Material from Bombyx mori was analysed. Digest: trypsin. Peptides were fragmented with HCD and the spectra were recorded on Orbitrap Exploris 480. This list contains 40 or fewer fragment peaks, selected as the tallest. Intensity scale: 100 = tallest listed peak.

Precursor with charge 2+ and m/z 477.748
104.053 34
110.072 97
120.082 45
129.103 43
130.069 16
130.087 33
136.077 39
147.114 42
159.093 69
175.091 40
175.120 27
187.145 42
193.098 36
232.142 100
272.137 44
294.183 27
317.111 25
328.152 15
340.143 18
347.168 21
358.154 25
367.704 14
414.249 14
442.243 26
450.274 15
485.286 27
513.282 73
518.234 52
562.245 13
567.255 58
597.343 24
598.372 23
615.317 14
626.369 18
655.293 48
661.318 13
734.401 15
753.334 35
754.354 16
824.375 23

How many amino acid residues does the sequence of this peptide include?
The peptide has 8 residues.

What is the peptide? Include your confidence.
GYHFGVFK [0.99]

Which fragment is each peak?
147.114: y_1+
294.183: y_2+
450.274: y_4+
597.343: y_5+
734.401: y_6+
367.704: y_6++
358.154: b_3+
562.245: b_5+
661.318: b_6+
129.103: y_1-H2O+
130.087: y_1-NH3+
340.143: b_3-H2O+
193.098: a_2+
110.072: imm(H)
120.082: imm(F)
136.077: imm(Y)
Probable co-eluting peptide: RDGLALTLSNDVHGNDGR, 4+, precursor 478.24. Ions: y_1+ 175.120, y_2+ 232.142, b_2+ 272.137, y_3+ 347.168, b_4+ 442.243, b_5+ 513.282, y_5+ 518.234, b_6+ 626.369, y_6+ 655.293